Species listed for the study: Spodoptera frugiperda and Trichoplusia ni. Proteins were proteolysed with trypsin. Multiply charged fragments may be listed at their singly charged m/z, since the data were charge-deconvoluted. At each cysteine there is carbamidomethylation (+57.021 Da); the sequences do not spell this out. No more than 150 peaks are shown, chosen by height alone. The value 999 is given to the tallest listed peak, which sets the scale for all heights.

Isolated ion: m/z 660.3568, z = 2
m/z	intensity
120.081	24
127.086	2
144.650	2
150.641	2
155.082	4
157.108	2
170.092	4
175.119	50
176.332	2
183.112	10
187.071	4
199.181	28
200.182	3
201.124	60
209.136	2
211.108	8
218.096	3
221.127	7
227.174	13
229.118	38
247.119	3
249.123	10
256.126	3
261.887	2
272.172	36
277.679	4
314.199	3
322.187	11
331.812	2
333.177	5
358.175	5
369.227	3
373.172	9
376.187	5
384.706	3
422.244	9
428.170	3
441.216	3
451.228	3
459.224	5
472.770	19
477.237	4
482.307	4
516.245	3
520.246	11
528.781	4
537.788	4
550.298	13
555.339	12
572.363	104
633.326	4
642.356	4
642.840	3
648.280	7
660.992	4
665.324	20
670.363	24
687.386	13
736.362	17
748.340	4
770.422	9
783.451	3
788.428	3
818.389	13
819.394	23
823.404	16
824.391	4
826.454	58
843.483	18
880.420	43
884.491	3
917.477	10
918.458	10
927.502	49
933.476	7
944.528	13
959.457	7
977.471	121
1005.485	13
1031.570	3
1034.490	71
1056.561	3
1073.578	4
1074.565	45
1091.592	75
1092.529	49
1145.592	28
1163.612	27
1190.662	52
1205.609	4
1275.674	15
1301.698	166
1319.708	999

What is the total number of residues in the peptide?
Its length is 11 residues.

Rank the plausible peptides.
EVFTGVDQLRR
Estimated confidence: confident, 99%

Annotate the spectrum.
120.08 imm. F, 157.11 y1-H2O, 175.12 y1, 201.12 a2, 211.11 b2-H2O, 229.12 b2, 358.18 b3-H2O, 373.17 int(TGVD), 376.19 b3, 422.24 y7++, 459.22 b4-H2O, 472.77 y8++, 477.24 b4, 516.25 b5-H2O, 537.79 y9-NH3++, 555.34 y4-NH3, 572.36 y4, 633.33 b6, 670.36 y5-NH3, 687.39 y5, 748.34 b7, 826.45 y7-NH3, 843.48 y7, 927.50 y8-NH3, 944.53 y8, 1073.58 y9-H2O, 1074.57 y9-NH3, 1091.59 y9, 1145.59 b10, 1190.66 y10, 1319.71 precursor

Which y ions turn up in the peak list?
y1, y4, y5, y7, y8, y9 and y10.

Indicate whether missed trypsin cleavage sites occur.
Missed cleavage count: 1; located after R10.

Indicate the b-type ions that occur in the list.
b2, b3, b4, b6, b7 and b10.

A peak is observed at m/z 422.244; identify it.
m/z 422.244, ion y7++, the last 7 residues (GVDQLRR), charge 2+.